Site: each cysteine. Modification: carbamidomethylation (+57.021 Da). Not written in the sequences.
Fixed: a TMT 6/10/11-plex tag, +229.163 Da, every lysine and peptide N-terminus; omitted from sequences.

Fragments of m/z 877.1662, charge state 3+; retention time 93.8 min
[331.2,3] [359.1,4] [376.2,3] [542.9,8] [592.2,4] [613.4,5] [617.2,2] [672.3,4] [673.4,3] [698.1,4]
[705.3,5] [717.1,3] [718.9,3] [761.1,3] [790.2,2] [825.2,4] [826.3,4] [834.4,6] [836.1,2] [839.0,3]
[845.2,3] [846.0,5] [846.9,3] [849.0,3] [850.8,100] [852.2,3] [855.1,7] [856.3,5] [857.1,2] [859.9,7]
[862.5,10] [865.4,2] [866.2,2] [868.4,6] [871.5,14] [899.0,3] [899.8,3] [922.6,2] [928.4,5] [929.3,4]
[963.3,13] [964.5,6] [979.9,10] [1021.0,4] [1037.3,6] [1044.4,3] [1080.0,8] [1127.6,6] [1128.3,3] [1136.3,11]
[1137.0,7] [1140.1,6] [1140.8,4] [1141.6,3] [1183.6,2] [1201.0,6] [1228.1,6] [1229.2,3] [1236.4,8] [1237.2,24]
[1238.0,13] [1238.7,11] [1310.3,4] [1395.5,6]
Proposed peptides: {"ELAENINAVTLLREELSEK": "99%"}
Molecular formula: C109[13C]8H199N27[15N]2O38
Calculated monoisotopic mass: 2628.4740 Da
Bonds covered: 8 of 18
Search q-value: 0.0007
Species: Mus musculus
Measured neutral mass: 2628.477 Da
Order not shown by the fragments: A3-E4, I6-V9, T10-R13, L16-E18
Labelled peaks:
376.2 y1
705.3 y4
963.3 y6
922.6 y14++
979.9 y15++
1080.0 y17++
1136.3 y18++
672.3 b4
1183.6 b9

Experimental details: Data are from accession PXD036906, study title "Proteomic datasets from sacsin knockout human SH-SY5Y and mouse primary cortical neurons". The sample originates from Mus musculus. Protein digestion was performed with trypsin. Which fragmentation method? CID. Fragment masses are of low resolution, good to about 0.5 m/z.